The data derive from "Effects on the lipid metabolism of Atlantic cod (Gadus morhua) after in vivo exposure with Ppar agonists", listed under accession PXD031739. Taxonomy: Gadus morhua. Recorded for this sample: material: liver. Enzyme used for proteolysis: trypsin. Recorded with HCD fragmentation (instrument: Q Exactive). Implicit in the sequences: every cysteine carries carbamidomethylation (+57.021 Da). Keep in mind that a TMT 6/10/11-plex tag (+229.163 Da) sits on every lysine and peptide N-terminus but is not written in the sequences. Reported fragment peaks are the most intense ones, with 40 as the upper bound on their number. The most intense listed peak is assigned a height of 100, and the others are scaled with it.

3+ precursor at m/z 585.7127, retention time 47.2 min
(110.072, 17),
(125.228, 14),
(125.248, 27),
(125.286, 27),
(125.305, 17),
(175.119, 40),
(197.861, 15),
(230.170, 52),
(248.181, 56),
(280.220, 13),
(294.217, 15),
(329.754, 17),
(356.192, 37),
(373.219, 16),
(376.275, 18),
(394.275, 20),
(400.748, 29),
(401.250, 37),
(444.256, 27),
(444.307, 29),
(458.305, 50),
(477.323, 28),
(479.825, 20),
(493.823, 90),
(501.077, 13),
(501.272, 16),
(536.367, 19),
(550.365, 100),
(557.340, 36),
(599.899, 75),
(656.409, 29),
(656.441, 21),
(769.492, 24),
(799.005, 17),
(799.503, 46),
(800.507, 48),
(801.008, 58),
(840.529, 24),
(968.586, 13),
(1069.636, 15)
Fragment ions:
175.12	y1
230.17	whole tag
294.22	b1²⁺
356.19	y3-NH3
373.22	y3
394.28	b3²⁺
444.26	y4
458.31	b4²⁺
493.82	b5²⁺
550.37	b6²⁺
557.34	y5
599.90	b7²⁺
656.41	y6
656.44	b8²⁺
769.49	y7
840.53	y8
968.59	y9
1069.64	y10
Leading candidate: KVTQALVLAPTR
Certainty: high, 99%
Also possible: none close
PTMs: only the fixed ones; Molecular formula: C74[13C]8H145N19[15N]2O20; Explained intensity: 54%; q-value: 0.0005; Species: Gadus morhua; Precursor neutral mass: 1754.116 Da; Residues the ladder does not order: P10-T11